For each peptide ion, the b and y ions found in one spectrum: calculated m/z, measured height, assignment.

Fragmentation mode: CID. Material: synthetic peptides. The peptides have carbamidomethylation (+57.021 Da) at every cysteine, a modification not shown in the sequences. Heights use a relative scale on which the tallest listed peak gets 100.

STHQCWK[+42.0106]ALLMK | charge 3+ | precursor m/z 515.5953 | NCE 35
	147.113   2 "y1"
	189.087   2 "b2"
	227.606   4 "b4++"
	252.664   1 "y4++"
	278.153   10 "y2"
	288.183   3 "y5++"
	307.621   3 "b5++"
	326.146   3 "b3"
	373.236   11 "y6++"
	391.237   24 "y3"
	400.661   23 "b6++"
	454.204   7 "b4"
	466.275   17 "y7++"
	485.714   47 "b7++"
	504.321   32 "y4"
	521.232   4 "b8++"
	546.291   7 "y8++"
	575.359   100 "y5"
	577.774   24 "b9++"
	610.320   6 "y9++"
	614.235   9 "b5"
	634.316   24 "b10++"
	678.849   13 "y10++"
	699.836   8 "b11++"
	729.373   4 "y11++"
	745.464   33 "y6"
	800.314   7 "b6"
	931.543   4 "y7"
	970.420   1 "b7"
	1041.457   2 "b8"

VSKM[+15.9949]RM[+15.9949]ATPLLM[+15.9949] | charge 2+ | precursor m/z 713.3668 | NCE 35
	279.137   8 "y2"
	489.274   54 "y4"
	574.302   11 "b10++"
	590.322   18 "y5"
	618.339   7 "b5"
	620.317   10 "y10++"
	630.844   100 "b11++"
	661.359   3 "y6"
	663.833   5 "y11++"
	765.375   2 "b6"
	836.412   8 "b7"
	937.459   39 "b8"
	964.495   2 "y8"
	1111.531   2 "y9"
	1147.596   11 "b10"
	1260.680   5 "b11"

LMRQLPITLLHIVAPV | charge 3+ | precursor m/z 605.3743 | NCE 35
	215.139   9 "y2"
	286.176   9 "y3"
	533.826   4 "b9++"
	586.874   2 "y11++"
	715.439   2 "b12++"
	764.973   62 "b13++"
	800.492   100 "b14++"

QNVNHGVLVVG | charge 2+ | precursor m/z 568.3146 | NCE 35
	175.108   6 "y2"
	243.109   2 "b2"
	274.176   3 "y3"
	342.177   1 "b3"
	387.260   5 "y4"
	431.730   13 "b8++"
	447.264   1 "y9++"
	456.220   1 "b4"
	481.264   70 "b9++"
	486.329   3 "y5"
	504.285   2 "y10++"
	530.799   100 "b10++"
	543.350   5 "y6"
	593.279   2 "b5"
	650.300   2 "b6"
	680.409   2 "y7"
	749.369   10 "b7"
	794.452   2 "y8"
	862.453   12 "b8"
	893.520   2 "y9"
	961.521   37 "b9"

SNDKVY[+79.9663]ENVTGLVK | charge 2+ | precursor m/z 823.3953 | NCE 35
	246.181   3 "y2"
	317.109   3 "b3"
	359.265   4 "y3"
	416.287   23 "y4"
	430.248   2 "y8++"
	445.204   10 "b4"
	458.676   2 "b7++"
	515.698   6 "b8++"
	517.334   27 "y5"
	544.273   28 "b5"
	565.232   6 "b9++"
	601.297   11 "y10++"
	615.756   5 "b10++"
	616.403   12 "y6"
	644.266   18 "b11++"
	665.344   100 "y11++"
	700.808   15 "b12++"
	722.858   24 "y12++"
	730.446   34 "y7"
	750.343   17 "b13++"
	779.879   53 "y13++"
	787.302   42 "b6"
	859.488   24 "y8"
	916.345   13 "b7"
	1030.388   9 "b8"
	1102.518   87 "y9"
	1129.456   15 "b9"
	1201.586   53 "y10"
	1230.504   16 "b10"
	1287.525   6 "b11"
	1329.681   1 "y11"
	1400.609   23 "b12"
	1444.708   1 "y12"
	1499.678   13 "b13"

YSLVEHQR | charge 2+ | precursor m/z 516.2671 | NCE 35
	175.119   5 "y1"
	251.103   11 "b2"
	285.143   3 "y4++"
	303.178   25 "y2"
	334.677   7 "y5++"
	364.187   12 "b3"
	391.219   80 "y6++"
	429.211   2 "b7++"
	434.735   60 "y7++"
	440.236   47 "y3"
	463.255   13 "b4"
	569.279   100 "y4"
	592.298   3 "b5"
	668.347   67 "y5"
	729.357   16 "b6"
	781.432   31 "y6"
	857.415   8 "b7"
	868.464   6 "y7"

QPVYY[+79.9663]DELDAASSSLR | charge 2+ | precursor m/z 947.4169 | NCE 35
	288.203   4 "y2"
	325.187   1 "b3"
	375.235   10 "y3"
	460.246   2 "y9++"
	462.267   26 "y4"
	488.250   4 "b4"
	524.767   2 "y10++"
	549.299   100 "y5"
	582.281   2 "y11++"
	620.336   64 "y6"
	691.373   58 "y7"
	703.795   3 "y12++"
	731.280   4 "b5"
	785.327   51 "y13++"
	806.400   89 "y8"
	834.861   19 "y14++"
	846.307   8 "b6"
	883.388   27 "y15++"
	919.484   75 "y9"
	975.350   2 "b7"
	1048.527   26 "y10"
	1088.434   5 "b8"
	1163.554   60 "y11"
	1203.461   8 "b9"
	1274.498   4 "b10"
	1345.535   5 "b11"
	1406.583   33 "y12"
	1432.567   3 "b12"
	1519.599   1 "b13"
	1569.647   9 "y13"
	1668.715   5 "y14"
	1719.715   3 "b15"

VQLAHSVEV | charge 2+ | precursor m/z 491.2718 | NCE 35
	228.134   17 "b2"
	247.129   7 "y2"
	341.218   5 "b3"
	368.211   5 "b7++"
	377.708   2 "y7++"
	412.255   2 "b4"
	433.229   100 "y4"
	441.738   4 "y8++"
	549.314   3 "b5"
	570.288   2 "y5"
	636.346   1 "b6"
	641.325   7 "y6"
	735.415   30 "b7"
	754.409   32 "y7"
	864.457   34 "b8"
	882.468   2 "y8"